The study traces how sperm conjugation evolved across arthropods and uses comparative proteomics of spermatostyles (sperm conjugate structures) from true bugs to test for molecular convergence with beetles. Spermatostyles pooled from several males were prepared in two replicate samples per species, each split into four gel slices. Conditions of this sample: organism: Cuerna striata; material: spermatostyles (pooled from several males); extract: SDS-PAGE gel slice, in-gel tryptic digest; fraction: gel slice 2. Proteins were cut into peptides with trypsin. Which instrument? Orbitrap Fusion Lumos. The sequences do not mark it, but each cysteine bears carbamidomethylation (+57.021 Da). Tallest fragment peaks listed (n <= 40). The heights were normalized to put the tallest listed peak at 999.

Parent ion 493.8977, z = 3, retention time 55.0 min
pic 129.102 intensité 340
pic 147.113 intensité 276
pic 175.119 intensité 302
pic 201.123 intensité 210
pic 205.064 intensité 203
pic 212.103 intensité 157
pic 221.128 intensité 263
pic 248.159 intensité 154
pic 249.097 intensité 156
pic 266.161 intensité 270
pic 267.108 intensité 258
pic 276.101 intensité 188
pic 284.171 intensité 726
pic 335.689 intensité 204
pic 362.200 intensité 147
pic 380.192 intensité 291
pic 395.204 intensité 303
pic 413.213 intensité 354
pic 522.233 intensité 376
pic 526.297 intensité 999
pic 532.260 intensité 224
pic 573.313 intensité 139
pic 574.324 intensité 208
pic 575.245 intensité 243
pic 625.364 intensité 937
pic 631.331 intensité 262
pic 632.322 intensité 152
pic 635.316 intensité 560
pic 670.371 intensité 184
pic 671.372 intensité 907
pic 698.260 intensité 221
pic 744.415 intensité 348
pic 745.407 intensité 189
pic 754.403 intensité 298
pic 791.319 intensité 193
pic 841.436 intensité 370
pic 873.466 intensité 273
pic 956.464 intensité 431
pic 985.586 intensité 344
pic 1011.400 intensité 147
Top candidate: M(+15.99)GATFDSEVLEHK
Confidence in the match: 99%
Mods: oxidation on M1
Formula: C63H98N16O23S
Calculated monoisotopic mass: 1478.6711 Da
Share of listed intensity explained: 51%
Cleavages seen: 10 of 12
Precursor neutral mass: 1478.671 Da
Annotation:
y1-H2O+	129.102
y1+	147.113
b2+	205.064
b3-CH4SO+	212.103
y2-H2O+	266.161
b3+	276.101
y2+	284.171
int. LEH	380.192
y3-H2O+	395.204
y3+	413.213
y4+	526.297
b6-CH4SO+	575.245
y5+	625.364
y6+	754.403
b8-CH4SO+	791.319
y7+	841.436
y8+	956.464